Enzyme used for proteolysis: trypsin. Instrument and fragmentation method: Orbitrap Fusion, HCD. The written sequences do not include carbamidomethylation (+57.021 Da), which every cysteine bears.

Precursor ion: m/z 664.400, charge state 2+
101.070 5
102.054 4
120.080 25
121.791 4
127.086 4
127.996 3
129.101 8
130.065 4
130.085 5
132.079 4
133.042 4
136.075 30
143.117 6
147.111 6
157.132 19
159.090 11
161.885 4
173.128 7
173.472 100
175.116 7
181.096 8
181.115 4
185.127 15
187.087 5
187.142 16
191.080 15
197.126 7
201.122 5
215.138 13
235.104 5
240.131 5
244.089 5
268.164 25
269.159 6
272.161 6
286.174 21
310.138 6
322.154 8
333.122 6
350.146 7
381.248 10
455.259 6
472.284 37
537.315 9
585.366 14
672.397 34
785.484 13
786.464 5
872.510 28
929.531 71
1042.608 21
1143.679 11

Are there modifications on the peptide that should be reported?
No modification to report.

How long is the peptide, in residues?
It has 13 residues.

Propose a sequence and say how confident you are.
ALTLGSLSIPLSR
Assignment confidence: 99%

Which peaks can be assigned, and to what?
157.132 = a2, 173.128 = internal SL-CO, 175.116 = y1, 185.127 = b2, 187.142 = internal LT-CO, 197.126 = internal LT-H2O, 201.122 = internal SL, 215.138 = internal LT, 268.164 = b3-H2O, 286.174 = b3, 381.248 = b4-H2O, 455.259 = y4-NH3, 472.284 = y4, 585.366 = y5, 672.397 = y6, 785.484 = y7, 872.510 = y8, 929.531 = y9, 1042.608 = y10, 1143.679 = y11

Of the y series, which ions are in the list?
y1, y4, y5, y6, y7, y8, y9, y10 and y11.

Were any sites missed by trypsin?
Zero.

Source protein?
Extended synaptotagmin-1 (H4Q32_015727, A0ABQ8LIR2), residues 503 to 515 (other genes whose proteins hold it: 1).